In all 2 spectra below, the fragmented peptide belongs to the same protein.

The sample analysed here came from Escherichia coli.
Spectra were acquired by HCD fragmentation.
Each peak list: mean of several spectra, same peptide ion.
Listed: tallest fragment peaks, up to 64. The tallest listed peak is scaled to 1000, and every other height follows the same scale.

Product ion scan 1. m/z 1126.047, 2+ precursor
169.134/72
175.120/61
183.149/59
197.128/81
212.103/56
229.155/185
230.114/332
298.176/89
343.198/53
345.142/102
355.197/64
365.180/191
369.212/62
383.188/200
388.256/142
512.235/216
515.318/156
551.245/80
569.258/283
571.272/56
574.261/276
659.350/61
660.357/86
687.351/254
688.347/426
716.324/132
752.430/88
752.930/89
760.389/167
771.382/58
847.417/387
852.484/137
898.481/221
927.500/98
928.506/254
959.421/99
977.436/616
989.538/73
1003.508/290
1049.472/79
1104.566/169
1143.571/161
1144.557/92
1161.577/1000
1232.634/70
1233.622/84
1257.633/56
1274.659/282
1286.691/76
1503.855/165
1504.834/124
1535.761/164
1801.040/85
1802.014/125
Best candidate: E(pyro)LSAEGFNFIGTGVSGGEEGALK, 99%
Peak identities:
a2: 197.128
internal SAEG: 345.142
a4: 355.197
b4-H2O: 365.180
b4: 383.188
y4: 388.256
b5: 512.235
b6-H2O: 551.245
b6: 569.258
b7: 716.324
y8: 760.389
y9: 847.417
b9-H2O: 959.421
b9: 977.436
y11: 1003.508
y12: 1104.566
y13-H2O: 1143.571
y13-NH3: 1144.557
y13: 1161.577
y14-NH3: 1257.633
y14: 1274.659
y16: 1535.761

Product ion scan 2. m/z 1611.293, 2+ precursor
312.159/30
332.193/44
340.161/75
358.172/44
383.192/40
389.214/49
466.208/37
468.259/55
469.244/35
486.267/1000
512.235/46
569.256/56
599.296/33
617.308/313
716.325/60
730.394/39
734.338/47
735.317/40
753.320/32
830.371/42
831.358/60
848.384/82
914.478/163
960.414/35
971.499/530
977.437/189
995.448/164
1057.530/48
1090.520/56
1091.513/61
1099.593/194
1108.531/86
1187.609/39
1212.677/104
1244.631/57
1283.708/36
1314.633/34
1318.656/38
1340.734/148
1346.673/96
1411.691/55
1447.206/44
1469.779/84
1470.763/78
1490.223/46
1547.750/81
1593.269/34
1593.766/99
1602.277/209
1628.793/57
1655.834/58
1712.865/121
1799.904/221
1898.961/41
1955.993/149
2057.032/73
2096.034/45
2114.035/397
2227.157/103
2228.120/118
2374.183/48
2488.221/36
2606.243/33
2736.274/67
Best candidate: ELSAEGFNFIGTGVSGGEEGALKGPSIMPGGQK, 99%
Peak identities:
b3-H2O: 312.159
y3: 332.193
internal PGGQ: 340.161
b4-H2O: 383.192
y4: 389.214
internal GFNF: 466.208
y5-NH3: 469.244
y5: 486.267
b5-H2O: 512.235
b6-H2O: 569.256
y6: 617.308
b7-H2O: 716.325
y7: 730.394
b7: 734.338
b8-H2O: 830.371
b8-NH3: 831.358
b8: 848.384
y9: 914.478
y10: 971.499
b9-H2O: 977.437
b9: 995.448
y23++: 1057.530
b10-H2O: 1090.520
b10-NH3: 1091.513
y11: 1099.593
b10: 1108.531
y25++: 1187.609
y12: 1212.677
y26++: 1244.631
y13: 1283.708
y14: 1340.734
y28++: 1346.673
y15: 1469.779
y15 M+1: 1470.763
y31++: 1490.223
precursor-H2O++: 1602.277
y17: 1655.834
y18: 1712.865
y19: 1799.904
y20: 1898.961
y21: 1955.993
y22: 2057.032
y23-H2O: 2096.034
y23: 2114.035
y24: 2227.157

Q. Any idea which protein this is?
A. 6-phosphogluconate dehydrogenase, decarboxylating (gnd, P00350).

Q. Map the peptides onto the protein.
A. ELSAEGFNFIGTGVSGGEEGALK (114-136), ELSAEGFNFIGTGVSGGEEGALKGPSIMPGGQK (114-146).

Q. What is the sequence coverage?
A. 7%, that is 33 of 468 residues.